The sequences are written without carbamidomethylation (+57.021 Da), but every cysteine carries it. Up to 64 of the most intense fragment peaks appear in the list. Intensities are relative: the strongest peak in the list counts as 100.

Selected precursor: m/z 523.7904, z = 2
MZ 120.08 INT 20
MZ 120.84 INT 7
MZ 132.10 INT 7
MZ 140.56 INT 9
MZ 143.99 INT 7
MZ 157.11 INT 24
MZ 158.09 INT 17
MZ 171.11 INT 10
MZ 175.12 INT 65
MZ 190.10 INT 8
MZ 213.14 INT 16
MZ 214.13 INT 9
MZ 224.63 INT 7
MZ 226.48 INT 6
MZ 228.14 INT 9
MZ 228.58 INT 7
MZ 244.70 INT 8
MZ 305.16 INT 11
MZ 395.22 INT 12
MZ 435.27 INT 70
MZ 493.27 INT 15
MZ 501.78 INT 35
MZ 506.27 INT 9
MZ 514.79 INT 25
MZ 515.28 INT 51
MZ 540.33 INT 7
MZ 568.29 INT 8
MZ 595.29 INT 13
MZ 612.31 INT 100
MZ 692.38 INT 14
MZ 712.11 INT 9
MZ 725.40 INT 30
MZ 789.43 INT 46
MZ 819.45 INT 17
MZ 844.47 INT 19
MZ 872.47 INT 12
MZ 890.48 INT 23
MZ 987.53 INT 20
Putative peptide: RTPAADIFR
Match probability: 0.99
Not ruled out: -
Formula: C46H75N15O13 | Monoisotopic mass: 1045.5669 Da | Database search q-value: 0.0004 | Protein: ubiquitinyl hydrolase 1 (LOC113501340, A0A7E5WC24) | Residues: 930-938 | Protein's organism: Trichoplusia ni | Precursor neutral mass: 1045.566 Da
Fragment annotation: 175.12 is y1, 435.27 is y3, 692.38 is y6, 789.43 is y7, 395.22 is y7(2+), 890.48 is y8, 612.31 is b6, 725.40 is b7, 872.47 is b8, 157.11 is y1-H2O, 158.09 is y1-NH3, 305.16 is y2-NH3, 595.29 is b6-NH3, 844.47 is a8, 514.79 is p-H2O(2+), 515.28 is p-NH3(2+), 120.08 is F immonium

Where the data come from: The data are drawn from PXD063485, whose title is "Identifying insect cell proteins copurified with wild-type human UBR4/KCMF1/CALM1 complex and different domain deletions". Sample species: Trichoplusia ni. Conditions of this sample: strain: High Five cells; material: purified recombinant human UBR4/KCMF1/CALM1 complex with copurified insect proteins; extract: HisTrap affinity and size-exclusion purification. The protein sample was treated with trypsin for digestion. Instrument: Orbitrap Exploris 480, HCD.